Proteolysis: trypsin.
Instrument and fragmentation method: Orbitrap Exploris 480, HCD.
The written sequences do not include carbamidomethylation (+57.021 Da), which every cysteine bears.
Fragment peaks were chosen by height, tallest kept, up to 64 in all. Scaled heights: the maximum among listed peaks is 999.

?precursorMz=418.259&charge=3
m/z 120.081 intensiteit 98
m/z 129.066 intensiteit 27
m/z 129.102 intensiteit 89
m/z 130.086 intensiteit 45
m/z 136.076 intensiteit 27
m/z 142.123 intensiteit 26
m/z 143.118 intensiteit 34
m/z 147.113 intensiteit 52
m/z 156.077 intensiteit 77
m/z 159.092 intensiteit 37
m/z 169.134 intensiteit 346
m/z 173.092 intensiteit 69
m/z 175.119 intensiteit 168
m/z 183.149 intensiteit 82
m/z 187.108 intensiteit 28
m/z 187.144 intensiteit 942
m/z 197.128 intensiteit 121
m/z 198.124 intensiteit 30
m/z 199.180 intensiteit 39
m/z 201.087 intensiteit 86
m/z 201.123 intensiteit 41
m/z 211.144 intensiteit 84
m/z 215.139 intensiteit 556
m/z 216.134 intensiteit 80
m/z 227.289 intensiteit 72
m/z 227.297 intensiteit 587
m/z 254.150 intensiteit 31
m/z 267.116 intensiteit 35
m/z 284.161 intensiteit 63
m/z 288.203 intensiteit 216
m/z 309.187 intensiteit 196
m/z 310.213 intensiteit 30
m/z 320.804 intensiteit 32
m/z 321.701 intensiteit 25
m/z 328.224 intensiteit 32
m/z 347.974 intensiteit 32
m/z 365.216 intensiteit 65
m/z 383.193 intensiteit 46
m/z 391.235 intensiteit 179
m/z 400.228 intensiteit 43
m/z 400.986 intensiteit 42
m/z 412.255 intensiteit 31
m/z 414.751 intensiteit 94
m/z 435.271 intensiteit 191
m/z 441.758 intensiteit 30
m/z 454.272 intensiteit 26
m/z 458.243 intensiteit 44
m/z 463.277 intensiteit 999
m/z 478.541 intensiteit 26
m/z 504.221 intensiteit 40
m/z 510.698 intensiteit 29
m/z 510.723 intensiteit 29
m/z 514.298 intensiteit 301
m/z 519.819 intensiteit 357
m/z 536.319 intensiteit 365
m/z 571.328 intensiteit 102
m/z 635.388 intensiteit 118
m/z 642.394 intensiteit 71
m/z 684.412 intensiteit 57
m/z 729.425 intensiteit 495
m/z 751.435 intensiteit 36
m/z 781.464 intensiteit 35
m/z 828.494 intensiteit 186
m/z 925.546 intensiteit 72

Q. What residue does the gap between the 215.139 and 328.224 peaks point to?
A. The observed gap, 113.085, agrees with the residue mass of leucine or isoleucine (L/I), 113.084.

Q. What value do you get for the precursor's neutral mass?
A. Computed: 1251.755 Da. Method: (m/z − 1.00728) × 3.

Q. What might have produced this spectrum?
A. TLLPVSKPEIR [firm]

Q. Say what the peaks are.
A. 175.119 y1; 183.149 LP-CO internal; 187.108 VS internal; 187.144 a2; 197.128 b2-H2O; 198.124 SK-H2O internal; 211.144 LP internal; 215.139 b2; 216.134 SK internal; 284.161 PVS internal; 288.203 y2; 309.187 y8^3; 310.213 b3-H2O; 321.701 y5^2; 328.224 b3; 365.216 y6^2; 412.255 parent-H2O^3; 414.751 y7^2; 454.272 y8-H2O^2; 463.277 y8^2; 514.298 y4; 519.819 y9^2; 642.394 y5; 729.425 y6; 828.494 y7; 925.546 y8